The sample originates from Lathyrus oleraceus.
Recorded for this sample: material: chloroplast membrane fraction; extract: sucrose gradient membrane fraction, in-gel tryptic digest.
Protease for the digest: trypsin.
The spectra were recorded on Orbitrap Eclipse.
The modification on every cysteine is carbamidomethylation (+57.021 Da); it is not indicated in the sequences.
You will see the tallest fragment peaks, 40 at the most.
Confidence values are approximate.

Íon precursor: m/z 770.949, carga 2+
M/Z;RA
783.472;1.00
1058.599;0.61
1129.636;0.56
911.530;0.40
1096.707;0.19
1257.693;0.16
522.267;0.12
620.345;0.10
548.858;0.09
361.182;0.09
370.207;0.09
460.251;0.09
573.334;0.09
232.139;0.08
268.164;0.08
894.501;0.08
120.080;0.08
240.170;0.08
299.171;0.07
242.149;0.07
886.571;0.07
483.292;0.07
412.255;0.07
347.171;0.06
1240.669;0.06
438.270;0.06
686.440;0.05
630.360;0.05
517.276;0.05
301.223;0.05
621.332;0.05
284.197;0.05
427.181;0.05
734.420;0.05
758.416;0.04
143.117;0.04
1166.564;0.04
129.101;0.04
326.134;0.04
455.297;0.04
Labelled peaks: y7 at 783.472; y9 at 1058.599; y10 at 1129.636; y8 at 911.530; y11 at 1257.693; y11-H2O²⁺ at 620.345; y3 at 361.182; internal GIQA at 370.207; y4 at 460.251; y5 at 573.334; y2 at 232.139; y8-NH3 at 894.501; imm. F at 120.080; internal GIQ at 299.171; internal IQ at 242.149; b5 at 483.292; b4 at 412.255; internal QAF at 347.171; y11-NH3 at 1240.669; b6 at 630.360; b3 at 284.197; b7 at 758.416; a2 at 143.117; a5 at 455.297
ID: LGIQAFQPILVEGR
Probability correct: 0.99
Chemical formula: C71H117N19O19
Theoretical neutral mass: 1539.8773 Da
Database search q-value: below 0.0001
Observed mass: 1539.883 Da